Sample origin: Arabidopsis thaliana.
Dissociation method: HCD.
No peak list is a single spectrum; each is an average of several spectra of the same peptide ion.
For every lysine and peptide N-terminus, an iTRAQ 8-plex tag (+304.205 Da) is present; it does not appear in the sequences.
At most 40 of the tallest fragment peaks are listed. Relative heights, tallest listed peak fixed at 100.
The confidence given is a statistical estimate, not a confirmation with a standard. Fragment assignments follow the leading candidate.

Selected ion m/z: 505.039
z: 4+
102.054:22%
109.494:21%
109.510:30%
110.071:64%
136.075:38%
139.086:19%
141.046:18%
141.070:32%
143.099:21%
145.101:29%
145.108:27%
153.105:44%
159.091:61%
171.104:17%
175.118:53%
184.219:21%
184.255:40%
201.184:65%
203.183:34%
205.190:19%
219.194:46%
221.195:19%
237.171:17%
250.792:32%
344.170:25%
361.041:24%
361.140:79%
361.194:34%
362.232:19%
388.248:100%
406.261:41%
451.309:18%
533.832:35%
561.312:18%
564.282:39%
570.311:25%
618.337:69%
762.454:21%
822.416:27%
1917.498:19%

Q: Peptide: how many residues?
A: The peptide is 12 residues long.

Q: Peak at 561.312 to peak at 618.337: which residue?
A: The spacing of 57.025 matches glycine (G), whose residue mass is 57.021.

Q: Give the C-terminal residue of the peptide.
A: Arginine, R.

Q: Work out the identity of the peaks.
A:
175.118 → y1
361.194 → y2
561.312 → y4
618.337 → y5
822.416 → y7
406.261 → b1
533.832 → b4++
344.170 → y2-NH3
102.054 → imm. E
159.091 → imm. W

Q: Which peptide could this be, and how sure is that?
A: TIKDEGFGSLWR
Estimated probability: 0.99

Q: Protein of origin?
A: ADP,ATP carrier protein 1, mitochondrial (AAC1, P31167), residues 134 to 145.